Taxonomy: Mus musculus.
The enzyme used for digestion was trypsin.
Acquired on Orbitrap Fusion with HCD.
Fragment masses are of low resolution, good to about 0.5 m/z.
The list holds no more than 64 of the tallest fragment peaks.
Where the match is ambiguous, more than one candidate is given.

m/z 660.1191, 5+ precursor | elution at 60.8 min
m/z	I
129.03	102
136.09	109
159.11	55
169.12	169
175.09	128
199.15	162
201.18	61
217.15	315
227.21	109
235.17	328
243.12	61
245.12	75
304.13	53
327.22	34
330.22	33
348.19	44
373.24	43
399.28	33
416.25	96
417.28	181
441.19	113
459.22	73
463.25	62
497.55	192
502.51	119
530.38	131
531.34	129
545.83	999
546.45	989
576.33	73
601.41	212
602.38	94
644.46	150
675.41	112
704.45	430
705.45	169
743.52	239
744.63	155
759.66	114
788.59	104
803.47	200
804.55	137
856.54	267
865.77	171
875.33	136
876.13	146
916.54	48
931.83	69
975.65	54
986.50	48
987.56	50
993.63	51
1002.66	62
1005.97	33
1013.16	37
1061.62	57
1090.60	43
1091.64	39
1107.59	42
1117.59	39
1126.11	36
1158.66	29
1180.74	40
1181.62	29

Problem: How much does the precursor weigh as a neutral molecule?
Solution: Mass (neutral) 3295.559 Da, computed as (m/z − 1.00728) × 5.

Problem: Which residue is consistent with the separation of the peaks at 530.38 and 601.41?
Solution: Here the gap is 71.03, a match for alanine (A) with its residue mass of 71.04.

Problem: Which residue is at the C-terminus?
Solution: R, arginine.

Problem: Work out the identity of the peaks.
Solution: y1 +R 175.09 | y2 +E 304.13 | y3 +I 417.28 | y4 +I 530.38 | y5 +A 601.41 | y6 +C 704.45 | y7 +V 803.47 | y9 +AQ 1002.66 | y20++ 1180.74 | b2 +IM 245.12 | b3 +Q 373.24 | y3-H2O 399.28 | b2-H2O 227.21 | a2 217.15 | a4 459.22 | imm. Y 136.09 | y5 iso1 602.38 | y6 iso1 705.45

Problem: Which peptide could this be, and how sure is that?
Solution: IMQNTDPHSQEYVEHLKDEAQVCAIIER - very strong, 98%